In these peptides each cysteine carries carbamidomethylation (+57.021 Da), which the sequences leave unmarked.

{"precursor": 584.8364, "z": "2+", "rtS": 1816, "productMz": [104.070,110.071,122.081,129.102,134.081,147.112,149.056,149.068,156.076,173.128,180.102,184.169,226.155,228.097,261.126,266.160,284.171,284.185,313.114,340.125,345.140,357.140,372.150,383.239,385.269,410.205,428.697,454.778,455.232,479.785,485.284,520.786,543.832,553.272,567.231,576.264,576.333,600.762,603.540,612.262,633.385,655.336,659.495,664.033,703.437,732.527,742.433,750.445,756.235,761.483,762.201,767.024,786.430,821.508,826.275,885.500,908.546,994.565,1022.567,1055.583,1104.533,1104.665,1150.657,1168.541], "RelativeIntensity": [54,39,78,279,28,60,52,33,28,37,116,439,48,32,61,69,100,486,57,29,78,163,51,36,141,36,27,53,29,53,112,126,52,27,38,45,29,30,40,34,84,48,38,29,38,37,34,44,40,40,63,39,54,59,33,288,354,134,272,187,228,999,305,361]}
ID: LM(+15.99)FKHLVHK (confidence 99%)
Modifications: oxidation on M2; Elemental formula: C55H89N15O11S; Backbone bonds with an ion: 7 of 8; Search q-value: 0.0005; Protein match: Ribonucleoside-diphosphate reductase subunit M2 (RRM2, P31350); Taxon: Homo sapiens; Measured neutral mass: 1167.658 Da; Order not fixed by the main ion series: H5-L6
Ions assigned:
147.11  y1
284.17  y2
383.24  y3
633.39  y5
761.48  y6
908.55  y7
454.78  y7++
1055.58  y8
261.13  b2
786.43  b6
885.50  b7
1022.57  b8
129.10  y1-H2O
266.16  y2-H2O
655.34  b5-H2O
821.51  b7-CH4SO
994.57  a8
576.33  prec-NH3++
110.07  immonium H

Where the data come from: Sampled organism(s): Homo sapiens. Prep note: protease digestion skipped. The data come from Orbitrap Fusion Lumos.